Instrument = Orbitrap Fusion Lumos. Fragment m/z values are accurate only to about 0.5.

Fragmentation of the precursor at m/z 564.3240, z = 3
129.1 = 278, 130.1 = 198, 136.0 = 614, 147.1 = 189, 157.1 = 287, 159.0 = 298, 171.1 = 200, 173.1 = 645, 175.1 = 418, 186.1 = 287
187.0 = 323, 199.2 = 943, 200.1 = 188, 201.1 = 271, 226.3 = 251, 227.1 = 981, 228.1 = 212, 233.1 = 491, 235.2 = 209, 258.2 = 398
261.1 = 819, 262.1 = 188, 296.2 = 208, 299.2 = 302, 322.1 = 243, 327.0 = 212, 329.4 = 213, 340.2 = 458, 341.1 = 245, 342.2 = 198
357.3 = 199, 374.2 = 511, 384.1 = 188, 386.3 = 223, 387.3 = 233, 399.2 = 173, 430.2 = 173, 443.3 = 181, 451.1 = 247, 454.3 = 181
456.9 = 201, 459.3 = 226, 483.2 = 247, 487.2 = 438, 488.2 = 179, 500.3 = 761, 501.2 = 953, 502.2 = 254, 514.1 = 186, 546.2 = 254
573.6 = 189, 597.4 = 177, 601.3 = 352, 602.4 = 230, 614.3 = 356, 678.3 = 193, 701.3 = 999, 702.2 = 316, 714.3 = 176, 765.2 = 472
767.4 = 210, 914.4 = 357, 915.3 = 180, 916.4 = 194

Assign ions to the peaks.
227.1: b2, 199.2: a2, 765.2: y6, 340.2: b3, 487.2: b4, 175.1: y1, 546.2: y10^2+, 451.1: y3, 322.1: y2 or b3-18, 459.3: a4, 678.3: y5, 488.2: b4 isotope

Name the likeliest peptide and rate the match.
LIIFILGGVSLNEM[+15.9949]R
Confidence in the match: 99%
Other contenders: n/a

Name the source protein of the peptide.
Syntaxin-binding protein 1 (Stxbp1, P61765), residues 537 to 551.